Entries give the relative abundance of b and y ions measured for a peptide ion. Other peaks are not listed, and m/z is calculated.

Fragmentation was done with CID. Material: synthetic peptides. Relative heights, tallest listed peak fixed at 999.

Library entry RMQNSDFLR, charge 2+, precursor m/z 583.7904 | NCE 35
(175.119,67) <y1>
(288.149,13) <b2>
(288.203,13) <y2>
(309.145,3) <b5++>
(366.658,5) <b6++>
(376.190,1) <y6++>
(416.207,15) <b3>
(435.271,819) <y3>
(440.193,9) <b7++>
(440.220,9) <y7++>
(496.735,4) <b8++>
(505.740,3) <y8++>
(530.250,29) <b4>
(550.298,14) <y4>
(617.282,18) <b5>
(637.330,19) <y5>
(732.309,999) <b6>
(751.373,24) <y6>
(879.378,171) <b7>
(879.432,171) <y7>
(992.462,183) <b8>
(1010.472,108) <y8>

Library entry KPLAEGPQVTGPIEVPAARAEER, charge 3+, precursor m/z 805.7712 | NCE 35
(226.155,2) <b2>
(270.163,2) <b5++>
(304.162,185) <y2>
(339.239,21) <b3>
(347.200,1) <b7++>
(366.193,15) <y6++>
(410.276,36) <b4>
(411.229,50) <b8++>
(433.204,10) <y3>
(450.238,47) <y8++>
(499.773,356) <y9++>
(504.241,25) <y4>
(511.287,15) <b10++>
(539.319,95) <b5>
(564.294,17) <y10++>
(588.325,7) <b12++>
(596.340,68) <b6>
(644.867,7) <b13++>
(660.342,19) <y5>
(669.362,52) <y12++>
(693.393,50) <b7>
(697.873,86) <y13++>
(709.388,14) <b14++>
(731.379,23) <y6>
(748.397,243) <y14++>
(797.931,40) <y15++>
(821.452,16) <b8>
(842.967,6) <b17++>
(861.960,27) <y16++>
(878.486,12) <b18++>
(899.469,49) <y8>
(910.487,433) <y17++>
(920.520,49) <b9>
(938.997,999) <y18++>
(956.536,22) <b19++>
(998.538,23) <y9>
(1003.519,389) <y19++>
(1021.568,58) <b10>
(1039.037,861) <y20++>
(1056.576,426) <b21++>
(1078.589,28) <b11>
(1095.579,510) <y21++>
(1121.097,138) <b22++>
(1127.580,3) <y10>
(1144.106,512) <y22++>
(1175.642,17) <b12>
(1240.664,1) <y11>
(1288.726,8) <b13>
(1337.717,6) <y12>
(1394.739,3) <y13>
(1417.769,64) <b14>
(1495.786,2) <y14>
(1516.837,22) <b15>
(1613.890,1) <b16>
(1684.927,1) <b17>
(1755.964,1) <b18>

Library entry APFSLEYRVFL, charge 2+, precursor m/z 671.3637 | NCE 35
(279.170,264) <y2>
(316.166,96) <b3>
(349.205,4) <y5++>
(378.239,28) <y3>
(403.198,104) <b4>
(470.269,71) <y7++>
(482.748,236) <b8++>
(513.785,10) <y8++>
(516.282,156) <b5>
(532.282,603) <b9++>
(534.340,290) <y4>
(587.319,124) <y9++>
(605.816,999) <b10++>
(635.845,652) <y10++>
(645.324,251) <b6>
(697.403,660) <y5>
(808.388,104) <b7>
(826.446,895) <y6>
(939.530,366) <y7>
(964.489,237) <b8>
(1026.562,531) <y8>
(1063.557,691) <b9>
(1173.630,270) <y9>
(1210.625,79) <b10>
(1270.683,5) <y10>

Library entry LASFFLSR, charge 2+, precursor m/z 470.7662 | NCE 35
(175.119,18) <y1>
(185.128,261) <b2>
(261.655,6) <y4++>
(262.151,102) <y2>
(272.160,71) <b3>
(335.190,4) <y5++>
(375.235,160) <y3>
(378.706,85) <y6++>
(414.224,7) <y7++>
(419.229,60) <b4>
(522.303,345) <y4>
(566.297,56) <b5>
(669.372,160) <y5>
(679.381,56) <b6>
(756.404,999) <y6>
(766.413,13) <b7>
(827.441,80) <y7>

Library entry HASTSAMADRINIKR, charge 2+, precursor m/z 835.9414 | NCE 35
(296.135,13) <b3>
(303.214,17) <y2>
(379.169,3) <b8++>
(397.183,5) <b4>
(416.298,16) <y3>
(484.215,13) <b5>
(530.341,30) <y4>
(555.252,18) <b6>
(571.275,3) <b11++>
(594.338,15) <y10++>
(628.296,21) <b12++>
(637.854,38) <y11++>
(643.425,205) <y5>
(684.838,56) <b13++>
(686.293,52) <b7>
(688.377,48) <y12++>
(731.893,128) <y13++>
(748.886,160) <b14++>
(757.330,999) <b8>
(767.412,61) <y14++>
(799.526,557) <y6>
(872.357,487) <b9>
(985.590,12) <y8>
(1028.458,47) <b10>
(1116.631,11) <y9>
(1141.542,17) <b11>
(1187.668,21) <y10>
(1255.585,49) <b12>
(1368.669,73) <b13>
(1375.747,2) <y12>
(1462.779,9) <y13>
(1496.764,637) <b14>

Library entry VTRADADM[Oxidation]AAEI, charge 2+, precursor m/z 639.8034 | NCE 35
(201.123,19) <b2>
(261.145,73) <y2>
(332.182,38) <y3>
(357.224,26) <b3>
(365.180,2) <b7++>
(403.219,19) <y4>
(428.262,16) <b4>
(474.216,95) <b9++>
(509.735,178) <b10++>
(543.289,54) <b5>
(550.254,45) <y5>
(574.256,999) <b11++>
(590.269,19) <y11++>
(614.326,61) <b6>
(665.281,24) <y6>
(729.353,49) <b7>
(736.318,16) <y7>
(851.345,9) <y8>
(876.388,91) <b8>
(922.382,18) <y9>
(947.425,170) <b9>
(1018.462,622) <b10>
(1078.483,12) <y10>
(1147.505,71) <b11>
(1179.531,1) <y11>

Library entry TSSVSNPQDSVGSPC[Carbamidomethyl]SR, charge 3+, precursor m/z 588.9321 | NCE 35
(175.119,46) <y1>
(189.087,304) <b2>
(260.121,35) <y4++>
(262.151,24) <y2>
(276.119,61) <b3>
(303.637,52) <y5++>
(332.148,58) <y6++>
(375.187,161) <b4>
(381.682,9) <y7++>
(422.182,66) <y3>
(425.198,35) <y8++>
(462.219,173) <b5>
(519.234,199) <y4>
(576.262,408) <b6>
(595.267,75) <y11++>
(606.266,115) <y5>
(652.288,326) <y12++>
(663.288,999) <y6>
(673.315,49) <b7>
(695.804,994) <y13++>
(745.339,463) <y14++>
(762.356,50) <y7>
(801.374,83) <b8>
(832.371,87) <y16++>
(849.388,57) <y8>
(916.401,107) <b9>
(964.415,46) <y9>
(1003.433,233) <b10>
(1102.501,48) <b11>
(1159.523,22) <b12>
(1189.527,12) <y11>
(1246.555,5) <b13>

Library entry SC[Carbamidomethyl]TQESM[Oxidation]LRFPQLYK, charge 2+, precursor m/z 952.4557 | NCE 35
(310.176,424) <y2>
(349.118,47) <b3>
(423.260,269) <y3>
(476.274,18) <y7++>
(477.176,75) <b4>
(532.816,52) <y8++>
(551.319,67) <y4>
(555.239,50) <b9++>
(606.219,282) <b5>
(606.334,282) <y9++>
(628.774,59) <b10++>
(648.372,999) <y5>
(677.300,123) <b11++>
(693.251,117) <b6>
(714.371,133) <y11++>
(741.329,319) <b12++>
(778.401,448) <y12++>
(795.440,740) <y6>
(828.924,282) <y13++>
(879.403,841) <b14++>
(1064.625,305) <y8>
(1109.471,681) <b9>
(1211.661,110) <y9>
(1256.540,939) <b10>
(1298.693,340) <y10>
(1353.593,50) <b11>
(1427.735,190) <y11>
(1481.651,241) <b12>
(1555.794,48) <y12>
(1594.735,518) <b13>
(1656.841,17) <y13>
(1757.799,90) <b14>

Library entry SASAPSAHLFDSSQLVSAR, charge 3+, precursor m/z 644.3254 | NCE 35
(246.108,60) <b3>
(246.156,60) <y2>
(273.174,6) <y5++>
(317.146,50) <b4>
(333.188,263) <y3>
(337.203,10) <y6++>
(355.167,3) <b8++>
(380.719,14) <y7++>
(411.709,5) <b9++>
(414.198,13) <b5>
(424.235,22) <y8++>
(432.257,357) <y4>
(485.243,13) <b10++>
(542.757,29) <b11++>
(545.341,243) <y5>
(555.283,18) <y10++>
(572.267,10) <b7>
(586.273,70) <b12++>
(611.825,68) <y11++>
(629.789,36) <b13++>
(673.399,109) <y6>
(680.354,9) <y12++>
(693.818,155) <b14++>
(709.326,8) <b8>
(715.873,13) <y13++>
(750.360,292) <b15++>
(759.389,20) <y14++>
(760.431,34) <y7>
(799.894,250) <b16++>
(807.915,999) <y15++>
(822.410,12) <b9>
(843.410,266) <b17++>
(843.434,266) <y16++>
(847.463,42) <y8>
(878.929,59) <b18++>
(886.950,957) <y17++>
(962.490,41) <y9>
(969.479,27) <b10>
(1084.506,18) <b11>
(1109.559,10) <y10>
(1171.538,7) <b12>
(1222.643,5) <y11>
(1258.570,6) <b13>
(1386.628,1) <b14>
(1598.781,1) <b16>

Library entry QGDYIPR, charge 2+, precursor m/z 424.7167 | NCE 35
(175.119,22) <y1>
(186.087,11) <b2>
(272.172,999) <y2>
(274.663,5) <y4++>
(301.114,21) <b3>
(332.177,11) <y5++>
(385.256,213) <y3>
(464.178,11) <b4>
(548.319,58) <y4>
(577.262,20) <b5>
(663.346,40) <y5>
(674.314,2) <b6>
(720.367,16) <y6>

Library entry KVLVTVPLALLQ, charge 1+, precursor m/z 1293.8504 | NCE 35
(373.245,1) <y3>
(440.323,15) <b4>
(444.282,4) <y4>
(541.371,13) <b5>
(557.366,1) <y5>
(640.439,209) <b6>
(654.419,281) <y6>
(737.492,15) <b7>
(753.487,61) <y7>
(850.576,63) <b8>
(854.535,17) <y8>
(921.613,193) <b9>
(953.603,8) <y9>
(1034.697,470) <b10>
(1066.687,14) <y10>
(1147.781,999) <b11>
(1165.755,16) <y11>

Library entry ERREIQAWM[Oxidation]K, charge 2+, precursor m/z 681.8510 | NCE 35
(286.151,7) <b2>
(294.148,45) <y2>
(340.165,9) <y5++>
(342.693,9) <b5++>
(406.722,21) <b6++>
(442.241,132) <b7++>
(442.252,132) <b3>
(461.229,15) <y7++>
(480.228,20) <y3>
(535.281,217) <b8++>
(539.279,35) <y8++>
(551.265,54) <y4>
(571.295,40) <b4>
(608.798,999) <b9++>
(792.407,100) <y6>
(812.437,37) <b6>
(883.474,19) <b7>
(921.450,21) <y7>
(1069.554,28) <b8>
(1077.551,32) <y8>
(1216.589,30) <b9>
(1233.652,14) <y9>

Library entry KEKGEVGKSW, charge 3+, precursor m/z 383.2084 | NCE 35
(205.097,185) <y1>
(222.134,42) <b4++>
(239.126,17) <y4++>
(258.145,46) <b2>
(286.656,72) <b5++>
(288.661,190) <y5++>
(292.129,190) <y2>
(336.190,192) <b6++>
(353.182,7) <y6++>
(364.701,17) <b7++>
(386.240,6) <b3>
(420.224,329) <y3>
(428.748,278) <b8++>
(443.261,23) <b4>
(445.740,236) <y8++>
(477.246,663) <y4>
(510.261,999) <y9++>
(572.304,44) <b5>
(576.314,278) <y5>
(671.372,7) <b6>
(705.357,6) <y6>
(728.394,45) <b7>
(762.378,42) <y7>
(856.489,1) <b8>

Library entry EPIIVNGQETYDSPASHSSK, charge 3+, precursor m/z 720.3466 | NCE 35
(227.103,24) <b2>
(308.656,1) <y6++>
(321.177,10) <y3>
(340.187,4) <b3>
(357.182,7) <y7++>
(400.698,37) <y8++>
(453.271,13) <b4>
(458.212,19) <y9++>
(458.236,19) <y4>
(539.744,19) <y10++>
(545.268,11) <y5>
(552.339,15) <b5>
(590.267,23) <y11++>
(616.305,4) <y6>
(654.789,39) <y12++>
(666.382,11) <b6>
(713.358,19) <y7>
(747.329,713) <y14++>
(800.390,65) <y8>
(910.427,999) <y17++>
(915.417,59) <y9>
(919.931,3) <b17++>
(980.505,5) <b9>
(1078.480,14) <y10>
(1081.552,5) <b10>
(1179.528,17) <y11>
(1244.616,1) <b11>
(1308.570,9) <y12>
(1359.643,8) <b12>
(1446.675,1) <b13>
(1543.728,1) <b14>